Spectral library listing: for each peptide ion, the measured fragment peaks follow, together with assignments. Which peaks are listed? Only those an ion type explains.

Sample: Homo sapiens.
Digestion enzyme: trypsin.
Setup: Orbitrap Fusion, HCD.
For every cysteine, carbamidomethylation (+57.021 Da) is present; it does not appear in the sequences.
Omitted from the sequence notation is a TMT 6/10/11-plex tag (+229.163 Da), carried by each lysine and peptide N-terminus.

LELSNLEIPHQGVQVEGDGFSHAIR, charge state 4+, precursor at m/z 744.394
120.080 <65%> imm F
175.119 <54%> y1
207.124 <21%> internal-PH-CO
228.133 <10%> internal-NL
230.170 <61%> whole tag
235.119 <64%> internal-PH
248.653 <16%> y4++
266.123 <10%> internal-HQ
285.154 <13%> internal-QGV
288.203 <20%> y2
292.167 <12%> y5++
343.253 <17%> b1
359.241 <22%> y3
363.177 <21%> internal-PHQ
394.217 <17%> y7++
420.200 <12%> internal-PHQG
472.297 <36%> b2
496.300 <23%> y4
519.265 <21%> internal-PHQGV
583.329 <49%> y5
585.381 <31%> b3
654.402 <14%> b4-H2O
672.412 <28%> b4
688.393 <10%> b10++
712.392 <18%> y6-H2O
730.392 <24%> y6
752.422 <11%> b11++
780.935 <19%> b12++
786.456 <89%> b5
830.468 <14%> b13++
894.499 <22%> b14++
899.545 <30%> b6
902.449 <15%> y8
959.469 <62%> y9
1000.586 <10%> a7
1028.581 <100%> b7
1070.499 <15%> y10-H2O
1088.511 <45%> y10
1141.665 <61%> b8
1187.571 <19%> y11
1471.721 <12%> y14
Probability: 0.99

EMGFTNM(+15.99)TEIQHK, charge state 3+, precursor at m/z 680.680
120.080 <24%> imm F
198.087 <8%> internal-TN-H2O
216.097 <7%> internal-TN
230.170 <73%> whole tag
257.170 <38%> y2++
262.084 <4%> internal-NM(+15.99)
312.687 <26%> y3-NH3++
331.214 <7%> a1
359.210 <19%> b1
376.275 <100%> y1
377.740 <6%> y4++
490.251 <16%> b2
513.333 <98%> y2
547.272 <40%> b3
623.382 <14%> y3-H2O
624.366 <36%> y3-NH3
641.392 <37%> y3
666.347 <23%> a4
694.341 <60%> b4
754.478 <23%> y4
767.399 <7%> a5
777.380 <16%> b5-H2O
795.389 <46%> b5
881.438 <11%> a6
883.519 <13%> y5
891.422 <5%> b6-H2O
909.433 <52%> b6
984.565 <11%> y6
992.474 <10%> b7-CH4SO
1222.560 <16%> b9-CH4SO
Probability: 0.99

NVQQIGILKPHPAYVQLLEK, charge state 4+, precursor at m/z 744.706
136.075 <26%> imm Y
141.102 <7%> internal-PA-CO
169.097 <19%> internal-PA
207.123 <12%> internal-PH-CO
230.170 <100%> whole tag
235.119 <13%> internal-PH
332.159 <17%> internal-PAY
344.208 <8%> b1
376.274 <61%> y1
443.281 <10%> b2
487.308 <7%> y2-H2O
505.318 <52%> y2
563.015 <15%> b11+++
571.335 <17%> b3
618.400 <47%> y3
619.048 <26%> b13+++
641.452 <8%> internal-GILK
673.402 <22%> b14+++
699.396 <27%> b4
706.421 <7%> b15+++
713.466 <7%> y4-H2O
718.449 <8%> b9-NH3++
726.968 <70%> b9++
731.490 <27%> y4
749.108 <9%> b16+++
812.482 <9%> b5
842.522 <12%> y5-NH3
844.025 <32%> b11++
859.548 <18%> y5
869.505 <14%> b6
958.607 <8%> y6
1009.597 <7%> b14++
1289.771 <9%> y9
Probability: 0.99

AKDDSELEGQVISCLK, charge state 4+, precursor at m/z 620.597
133.042 <8%> imm C(cam)
173.130 <3%> internal-IS-CO
183.112 <6%> internal-IS-H2O
186.087 <19%> internal-GQ
201.123 <4%> internal-IS
230.170 <22%> whole tag
243.132 <5%> internal-EL
248.069 <9%> internal-SC
301.206 <3%> b1
325.200 <6%> y3++
368.717 <3%> y4++
376.275 <72%> y1
387.250 <19%> b3++
444.762 <33%> b4++
488.280 <6%> b5++
489.359 <51%> y2
552.800 <89%> b6++
600.336 <5%> b7-H2O++
609.341 <62%> b7++
649.387 <30%> y3
664.857 <4%> b8-H2O++
673.861 <66%> b8++
702.372 <51%> b9++
718.408 <5%> y4-H2O
736.421 <86%> y4
757.399 <3%> b10-H2O++
766.403 <100%> b10++
815.933 <15%> b11++
849.504 <21%> y5
1104.588 <5%> b6
1346.712 <5%> b8
1403.731 <8%> b9
Probability: 0.99

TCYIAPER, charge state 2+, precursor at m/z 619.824
133.042 <4%> imm C(cam)
136.075 <15%> imm Y
158.092 <11%> y1-NH3
169.098 <5%> internal-AP
175.119 <100%> y1
199.107 <10%> internal-PE-CO
227.102 <17%> internal-PE
230.170 <54%> whole tag
287.135 <9%> y2-NH3
303.222 <10%> a1
324.100 <12%> internal-CY
331.218 <12%> b1
384.187 <41%> y3-NH3
401.212 <23%> y3
437.182 <6%> internal-CYI
455.225 <12%> y4-NH3
463.256 <5%> a2
472.250 <15%> y4
491.249 <37%> b2
585.333 <14%> y5
626.318 <25%> a3
654.310 <74%> b3
739.398 <17%> a4
748.399 <8%> y6
767.395 <54%> b4
810.432 <9%> a5
838.435 <43%> b5
908.431 <16%> y7
Probability: 0.99